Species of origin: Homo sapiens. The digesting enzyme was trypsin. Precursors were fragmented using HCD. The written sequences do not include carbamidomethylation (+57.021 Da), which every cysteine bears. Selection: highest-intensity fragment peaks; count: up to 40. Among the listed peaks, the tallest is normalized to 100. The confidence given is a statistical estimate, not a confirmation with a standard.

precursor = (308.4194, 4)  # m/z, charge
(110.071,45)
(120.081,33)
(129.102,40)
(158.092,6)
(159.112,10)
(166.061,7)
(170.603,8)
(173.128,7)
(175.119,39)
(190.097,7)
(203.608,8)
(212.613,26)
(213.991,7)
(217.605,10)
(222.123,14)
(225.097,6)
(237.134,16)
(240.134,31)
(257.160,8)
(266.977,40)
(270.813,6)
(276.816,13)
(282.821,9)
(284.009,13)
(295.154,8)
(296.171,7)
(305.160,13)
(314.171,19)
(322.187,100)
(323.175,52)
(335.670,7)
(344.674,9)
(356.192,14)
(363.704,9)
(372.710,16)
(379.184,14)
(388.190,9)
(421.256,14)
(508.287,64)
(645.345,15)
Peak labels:
y1 +R	175.119
y2 +F	322.187
y3 +V	421.256
y4 +S	508.287
y5 +H	645.345
y5(2+)	323.175
y6(2+) +V	372.710
y1-NH3	158.092
y2-NH3	305.160
y5-H2O(2+)	314.171
y6-H2O(2+)	363.704
b2-H2O	240.134
int. HS	225.097
int. VH	237.134
int. KQ	257.160
immonium H	110.071
immonium F	120.081
Potential peptides:
1) EKQTVHSVFR (very strong, 99%)
Formula: C54H87N17O16
Theoretical neutral mass: 1229.6517 Da
Explained intensity: 62%
Source protein: ATP-binding cassette sub-family D member 3 (ABCD3, P28288)
Precursor neutral mass: 1229.648 Da
Order not shown by the fragments: E1-T4